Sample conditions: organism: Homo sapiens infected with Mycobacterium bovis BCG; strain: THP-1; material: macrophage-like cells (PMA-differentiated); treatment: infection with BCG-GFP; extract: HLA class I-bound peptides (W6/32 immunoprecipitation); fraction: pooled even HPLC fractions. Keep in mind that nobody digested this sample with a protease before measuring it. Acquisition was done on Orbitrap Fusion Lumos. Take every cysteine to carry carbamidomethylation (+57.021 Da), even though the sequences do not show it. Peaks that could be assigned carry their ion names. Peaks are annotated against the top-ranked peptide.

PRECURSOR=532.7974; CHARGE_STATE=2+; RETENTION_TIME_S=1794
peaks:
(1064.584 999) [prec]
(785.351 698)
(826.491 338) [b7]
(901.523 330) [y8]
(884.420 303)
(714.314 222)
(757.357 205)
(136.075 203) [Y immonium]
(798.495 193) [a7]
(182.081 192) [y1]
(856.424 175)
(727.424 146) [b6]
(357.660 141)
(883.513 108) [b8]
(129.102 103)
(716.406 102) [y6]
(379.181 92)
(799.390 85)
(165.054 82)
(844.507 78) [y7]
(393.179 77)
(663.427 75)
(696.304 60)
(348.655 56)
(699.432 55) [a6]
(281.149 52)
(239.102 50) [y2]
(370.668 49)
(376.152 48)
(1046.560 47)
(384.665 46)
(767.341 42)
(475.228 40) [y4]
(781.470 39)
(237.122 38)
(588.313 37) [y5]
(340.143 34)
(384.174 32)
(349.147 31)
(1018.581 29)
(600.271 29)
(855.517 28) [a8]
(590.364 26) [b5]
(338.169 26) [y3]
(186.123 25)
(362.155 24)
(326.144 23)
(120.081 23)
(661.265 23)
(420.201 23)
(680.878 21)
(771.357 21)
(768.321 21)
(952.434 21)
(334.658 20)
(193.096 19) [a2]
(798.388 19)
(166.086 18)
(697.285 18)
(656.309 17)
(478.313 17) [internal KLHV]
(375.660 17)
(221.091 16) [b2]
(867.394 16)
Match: YGKKLHVGY
Match confidence: confident
Theoretical neutral mass: 1063.5815 Da; Error: -1.1 ppm; Matched intensity: 48%; Bond coverage: 8 of 8; Protein match: Sodium/potassium-transporting ATPase subunit beta-3 (ATP1B3, P54709); Location: 218-226; Neutral mass: 1063.580 Da
Probable co-eluting peptide: EARENNAVY/2 at m/z 533.25, with 281.149 y2, 600.271 b5, 714.314 b6, 785.351 b7, 884.420 b8